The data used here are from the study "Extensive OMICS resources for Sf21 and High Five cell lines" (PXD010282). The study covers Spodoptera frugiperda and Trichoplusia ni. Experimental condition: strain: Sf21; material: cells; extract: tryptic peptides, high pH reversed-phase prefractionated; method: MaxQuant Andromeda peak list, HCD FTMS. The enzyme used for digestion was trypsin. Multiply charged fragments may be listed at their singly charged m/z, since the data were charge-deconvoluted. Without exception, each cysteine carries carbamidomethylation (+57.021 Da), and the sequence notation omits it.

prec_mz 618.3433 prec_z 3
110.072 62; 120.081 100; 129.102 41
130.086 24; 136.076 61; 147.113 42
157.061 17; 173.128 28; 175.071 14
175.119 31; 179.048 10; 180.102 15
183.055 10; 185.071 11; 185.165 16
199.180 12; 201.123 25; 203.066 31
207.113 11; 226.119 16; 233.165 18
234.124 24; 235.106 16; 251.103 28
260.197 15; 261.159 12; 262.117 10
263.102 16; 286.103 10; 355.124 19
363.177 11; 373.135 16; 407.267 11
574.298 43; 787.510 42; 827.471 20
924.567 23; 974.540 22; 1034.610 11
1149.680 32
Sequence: SDTSILSPQHPAIVFLK - 0.90
Molecular formula: C85H137N21O25 | Theoretical neutral mass: 1852.0094 Da | Precursor error: -0.7 ppm | Intensity explained: 59% | Bond coverage: 7 of 16 | Protein: Protein GPR107 isoform X1 (LOC118265858, A0A9R0E648) | Protein positions: 96-112 | Termini: one end was not made by the enzyme | Residues the ladder does not order: S1-D2, T3-S7, P8-Q9, P11-V14
Assigned peaks: {"y1": 147.113, "y2": 260.197, "y3": 407.267, "y7": 787.510, "y8": 924.567, "y10": 1149.680, "b2": 203.066, "y1-H2O": 129.102, "y1-NH3": 130.086, "b3-H2O": 286.103, "b4-H2O": 373.135, "a2": 175.071, "int(SI-CO)": 173.128, "int(SI)": 201.123, "int(PQ)": 226.119, "int(FL-CO)": 233.165, "int(FL)": 261.159, "int(PQH)": 363.177, "Imm-H": 110.072, "Imm-F": 120.081}